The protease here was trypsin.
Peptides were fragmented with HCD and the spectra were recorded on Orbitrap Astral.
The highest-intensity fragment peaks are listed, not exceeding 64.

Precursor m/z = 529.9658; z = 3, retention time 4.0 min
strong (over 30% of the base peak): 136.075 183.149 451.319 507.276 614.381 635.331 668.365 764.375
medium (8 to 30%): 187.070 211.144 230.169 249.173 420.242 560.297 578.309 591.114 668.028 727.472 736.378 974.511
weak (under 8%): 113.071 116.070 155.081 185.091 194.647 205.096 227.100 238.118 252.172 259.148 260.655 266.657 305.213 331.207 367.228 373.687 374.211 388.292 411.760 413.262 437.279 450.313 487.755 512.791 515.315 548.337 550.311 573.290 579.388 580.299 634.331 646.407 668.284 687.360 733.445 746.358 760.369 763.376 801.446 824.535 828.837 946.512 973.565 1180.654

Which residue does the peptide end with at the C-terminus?
Residue: lysine (K).

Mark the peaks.
451.319 y1 | 614.381 y2 | 727.472 y3 | 824.535 y4 | 420.242 b1 | 507.276 b2 | 578.309 b3 | 635.331 b4 | 764.375 b5 | 974.511 b7 | 560.297 b3-H2O | 746.358 b5-H2O | 550.311 a3 | 736.378 a5 | 946.512 a7 | 183.149 int(PL-CO) | 187.070 int(GE) | 211.144 int(PL) | 227.100 int(EP) | 374.211 int(PLY) | 136.075 imm. Y | 305.213 cleaved tag

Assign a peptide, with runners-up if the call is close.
{"[+304.2071]-DSAGEPLYK[+304.2071]": 0.99}

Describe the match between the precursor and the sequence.
The calculated m/z comes out at 529.9673, for an error of -2.9 ppm.

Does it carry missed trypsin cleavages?
Missed cleavages: none.

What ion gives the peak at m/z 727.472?
m/z 727.472 is assigned as y3, that is, the last 3 residues (LYK), charge 1+.

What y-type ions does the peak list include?
y1, y2, y3 and y4.